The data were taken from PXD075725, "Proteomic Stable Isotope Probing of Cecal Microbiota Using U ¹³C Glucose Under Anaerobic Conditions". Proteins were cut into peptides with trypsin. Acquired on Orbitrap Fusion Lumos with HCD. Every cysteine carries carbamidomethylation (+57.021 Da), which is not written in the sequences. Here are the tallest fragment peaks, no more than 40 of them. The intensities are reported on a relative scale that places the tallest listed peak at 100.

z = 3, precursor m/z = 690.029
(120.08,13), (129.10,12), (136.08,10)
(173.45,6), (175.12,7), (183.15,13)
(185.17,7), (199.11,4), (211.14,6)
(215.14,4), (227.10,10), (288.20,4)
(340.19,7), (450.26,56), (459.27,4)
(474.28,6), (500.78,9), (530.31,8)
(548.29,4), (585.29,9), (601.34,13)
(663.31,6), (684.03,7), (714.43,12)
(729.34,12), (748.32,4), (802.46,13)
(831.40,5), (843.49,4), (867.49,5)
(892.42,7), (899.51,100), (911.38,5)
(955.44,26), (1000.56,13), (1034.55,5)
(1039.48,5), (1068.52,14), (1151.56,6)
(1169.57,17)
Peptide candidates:
  LKDNEEPELTPLSQWIR, almost certain
PTMs: none
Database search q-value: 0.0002
Precursor neutral mass: 2067.065 Da
Peak assignments: 175.12 y1 | 288.20 y2 | 474.28 y3 | 802.46 y6 | 899.51 y7 | 450.26 y7^2+ | 1000.56 y8 | 500.78 y8^2+ | 729.34 b6 | 955.44 b8 | 1068.52 b9 | 1169.57 b10 | 585.29 b10^2+ | 340.19 b3-NH3 | 1151.56 b10-H2O | 684.03 parent-H2O^3+ | 183.15 PL-CO internal | 199.11 TP internal | 211.14 PL internal | 215.14 LT internal | 227.10 EP internal